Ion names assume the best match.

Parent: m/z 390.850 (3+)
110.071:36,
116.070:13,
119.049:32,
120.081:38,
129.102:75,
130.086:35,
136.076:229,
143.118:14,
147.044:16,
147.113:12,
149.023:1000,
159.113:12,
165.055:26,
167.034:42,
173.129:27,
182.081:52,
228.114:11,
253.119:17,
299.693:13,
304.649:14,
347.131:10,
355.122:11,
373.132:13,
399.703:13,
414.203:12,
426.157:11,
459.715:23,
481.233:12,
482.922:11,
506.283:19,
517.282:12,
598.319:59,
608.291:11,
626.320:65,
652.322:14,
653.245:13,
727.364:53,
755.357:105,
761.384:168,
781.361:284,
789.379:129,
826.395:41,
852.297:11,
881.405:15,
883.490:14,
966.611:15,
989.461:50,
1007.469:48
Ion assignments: 182.081 = y1, 253.119 = y2, 1007.469 = y8, 652.322 = b5, 789.379 = b6, 459.715 = b7++, 989.461 = b8, 761.384 = a6, 110.071 = Imm-H, 120.081 = Imm-F, 136.076 = Imm-Y
Top candidate: YFRQGHEAY - secure
PTMs: none
Elemental formula: C54H71N15O15
Theoretical neutral mass: 1169.5254 Da
Matched intensity: 27%
Bonds covered: 5 of 8
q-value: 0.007
Residues whose order the peaks leave open: F2-G5

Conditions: The sample was sourced from Homo sapiens. Experimental condition: material: primary tumor tissue (colon); clinical group: colorectal adenocarcinoma; extract: HLA class I peptides (W6/32 immunoprecipitation). The peptides went into the measurement without being digested by a protease. The mass spectrometer was Orbitrap Ascend.